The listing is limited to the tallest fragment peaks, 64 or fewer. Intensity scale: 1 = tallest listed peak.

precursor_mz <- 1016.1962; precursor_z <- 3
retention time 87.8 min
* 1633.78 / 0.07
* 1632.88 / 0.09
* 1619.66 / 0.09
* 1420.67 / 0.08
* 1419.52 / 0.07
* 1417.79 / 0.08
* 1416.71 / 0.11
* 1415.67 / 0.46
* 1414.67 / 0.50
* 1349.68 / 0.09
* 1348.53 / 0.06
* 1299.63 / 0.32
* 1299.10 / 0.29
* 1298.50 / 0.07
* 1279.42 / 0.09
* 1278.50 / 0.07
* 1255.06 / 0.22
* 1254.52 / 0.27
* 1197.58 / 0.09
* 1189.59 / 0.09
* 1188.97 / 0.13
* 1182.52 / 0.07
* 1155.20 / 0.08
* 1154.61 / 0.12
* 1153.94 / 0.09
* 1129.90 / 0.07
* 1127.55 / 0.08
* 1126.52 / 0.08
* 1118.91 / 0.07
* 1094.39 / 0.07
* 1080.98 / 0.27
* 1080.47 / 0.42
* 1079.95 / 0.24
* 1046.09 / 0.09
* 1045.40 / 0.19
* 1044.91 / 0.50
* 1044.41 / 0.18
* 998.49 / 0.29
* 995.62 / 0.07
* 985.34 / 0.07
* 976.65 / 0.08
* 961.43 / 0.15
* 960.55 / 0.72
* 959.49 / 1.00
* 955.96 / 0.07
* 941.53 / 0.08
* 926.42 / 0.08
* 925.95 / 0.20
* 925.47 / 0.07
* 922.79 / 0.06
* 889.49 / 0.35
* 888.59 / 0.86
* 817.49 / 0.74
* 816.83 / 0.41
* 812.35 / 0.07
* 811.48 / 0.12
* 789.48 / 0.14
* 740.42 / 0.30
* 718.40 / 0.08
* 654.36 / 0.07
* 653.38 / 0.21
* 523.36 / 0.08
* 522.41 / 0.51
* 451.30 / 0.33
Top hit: (tmtpro)-WGGLAVAPDQDPPQLADAEASMAK(tmtpro) [99%]
PTMs: a TMTpro tag on the N-terminus and a TMTpro tag on K24
Molecular formula: C122[13C]14H214N30[15N]4O42S
Calculated monoisotopic mass: 3045.5727 Da
Error: -1.9 ppm
Bonds covered: 14 of 23
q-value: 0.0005
Organism: Streptomyces formicae
Precursor neutral mass: 3045.567 Da
Residues the ladder does not order: G2-L4, P8-Q10, P12-L15, D17-E19
Fragment ions:
m/z 451.30: y1 +K(tmtpro)
m/z 522.41: y2 +A
m/z 653.38: y3 +M
m/z 740.42: y4 +S
m/z 811.48: y5 +A
m/z 1126.52: y8 +DAE
m/z 1197.58: y9 +A
m/z 1632.88: y13
m/z 816.83: y13 2+
m/z 1044.41: y17 2+
m/z 1080.47: y18 2+ +A
m/z 1129.90: y19 2+ +V
m/z 1278.50: y23 2+
m/z 718.40: b4
m/z 789.48: b5 +A
m/z 888.59: b6 +V
m/z 959.49: b7 +A
m/z 1299.63: b10 +PDQ
m/z 1414.67: b11 +D
m/z 925.95: b15 2+
m/z 1153.94: b20 2+
m/z 1299.10: b23 2+ +SMA
m/z 1420.67: y11-H2O
m/z 941.53: b7-H2O
m/z 523.36: y2 isotope
m/z 654.36: y3 isotope
m/z 812.35: y5 isotope
m/z 889.49: b6 isotope
m/z 960.55: b7 isotope
m/z 1415.67: b11 isotope
m/z 1633.78: y13 isotope

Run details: Source organism: Streptomyces formicae. The sample: material: whole-cell biomass; medium: SFM agar; time: 5 days growth. Digested with trypsin. The spectra come from Orbitrap Eclipse, and fragmentation was by CID. Fragment m/z values are accurate only to about 0.5.